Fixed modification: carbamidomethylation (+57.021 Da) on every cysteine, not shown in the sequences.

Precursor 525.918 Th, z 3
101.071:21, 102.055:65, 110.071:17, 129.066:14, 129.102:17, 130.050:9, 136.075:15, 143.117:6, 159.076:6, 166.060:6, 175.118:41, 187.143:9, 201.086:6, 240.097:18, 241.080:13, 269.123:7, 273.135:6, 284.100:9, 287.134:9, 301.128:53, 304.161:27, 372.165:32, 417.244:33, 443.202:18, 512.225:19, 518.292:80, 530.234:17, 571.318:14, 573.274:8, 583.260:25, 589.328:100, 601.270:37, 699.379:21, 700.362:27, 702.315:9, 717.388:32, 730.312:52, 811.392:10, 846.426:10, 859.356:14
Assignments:
* 175.118 = y1 +R
* 304.161 = y2 +E
* 417.244 = y3 +I
* 518.292 = y4 +T
* 589.328 = y5 +A
* 717.388 = y6 +Q
* 846.426 = y7 +E
* 301.128 = b2 +YH
* 372.165 = b3 +A
* 443.202 = b4 +A
* 530.234 = b5 +S
* 601.270 = b6 +A
* 730.312 = b7 +E
* 859.356 = b8 +E
* 287.134 = y2-NH3
* 571.318 = y5-H2O
* 699.379 = y6-H2O
* 700.362 = y6-NH3
* 512.225 = b5-H2O
* 583.260 = b6-H2O
* 273.135 = a2
* 573.274 = a6
* 702.315 = a7
* 159.076 = internal-AS
* 201.086 = internal-AE
* 101.071 = Imm-Q
* 102.055 = Imm-E
* 110.071 = Imm-H
* 136.075 = Imm-Y
Match: YHAASAEEQATIER, 0.99
Modifications: none
Theoretical neutral mass: 1574.7325 Da
Explained intensity: 87%
Backbone bonds with an ion: 12 of 13
Species: Homo sapiens
Measured neutral mass: 1574.732 Da

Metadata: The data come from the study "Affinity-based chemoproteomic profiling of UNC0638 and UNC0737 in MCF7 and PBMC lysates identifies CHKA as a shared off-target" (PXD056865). The sample was sourced from Homo sapiens. Affinity-based chemoproteomics was used to find protein targets of the G9a/GLP inhibitor UNC0638 and its inactive control UNC0737. A biotinylated UNC0638 analogue on streptavidin beads enriched binders from MCF7 or PBMC lysates pre-incubated with DMSO, UNC0638 or UNC0737 as competitors. Recorded for this sample: strain: peripheral blood mononuclear cells; material: whole cell lysate; extract: affinity pull-down on immobilised UNC0965 (biotinylated UNC0638). Peptides were generated by digestion with trypsin. The instrument used was Q Exactive. The peak lists were processed by MaxQuant, which moves fragments of known charge to their 1+ m/z.